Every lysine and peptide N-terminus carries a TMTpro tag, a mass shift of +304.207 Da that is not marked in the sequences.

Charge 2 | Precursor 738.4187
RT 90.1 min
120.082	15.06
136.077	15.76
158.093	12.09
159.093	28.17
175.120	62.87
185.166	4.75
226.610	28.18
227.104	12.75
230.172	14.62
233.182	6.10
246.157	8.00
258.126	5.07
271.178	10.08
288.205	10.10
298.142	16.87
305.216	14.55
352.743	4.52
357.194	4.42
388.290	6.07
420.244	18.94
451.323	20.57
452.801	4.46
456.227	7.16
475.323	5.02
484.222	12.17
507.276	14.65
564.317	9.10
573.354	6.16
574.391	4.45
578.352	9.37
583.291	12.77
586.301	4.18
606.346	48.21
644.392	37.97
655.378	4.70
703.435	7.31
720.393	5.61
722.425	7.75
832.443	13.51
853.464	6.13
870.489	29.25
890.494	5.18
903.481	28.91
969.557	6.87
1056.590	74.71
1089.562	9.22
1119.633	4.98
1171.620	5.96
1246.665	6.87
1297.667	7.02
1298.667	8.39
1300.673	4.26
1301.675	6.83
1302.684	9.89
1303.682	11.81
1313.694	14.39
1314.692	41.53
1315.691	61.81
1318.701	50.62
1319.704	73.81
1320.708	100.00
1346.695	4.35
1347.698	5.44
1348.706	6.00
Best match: DSVPEAWVIR
Confidence: almost certain, 99%
Modified residues: only the fixed ones; Monoisotopic mass: 1474.8105 Da; Stretches of unproven order: P4-E5
Marked peaks: y1 (175.120) | y2 (288.205) | y4 (573.354) | y5 (644.392) | y7 (870.489) | y8 (969.557) | y9 (1056.590) | b1 (420.244) | b2 (507.276) | b3 (606.346) | b5 (832.443) | b6 (903.481) | b7 (1089.562) | y1-NH3 (158.093) | y2-NH3 (271.178) | y7-NH3 (853.464) | a3 (578.352) | internal PEA (298.142) | internal AWV (357.194) | internal PEAW (484.222) | internal PEAWV (583.291) | imm. W (159.093) | intact tag (305.216)

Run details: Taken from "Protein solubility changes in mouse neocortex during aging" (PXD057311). Source species: Mus musculus. Recorded for this sample: run type: fraction series; material: neocortex; fraction: basic pH fraction 64. The peptides result from digestion with trypsin. Instrument: Orbitrap Exploris 480; fragmentation: HCD.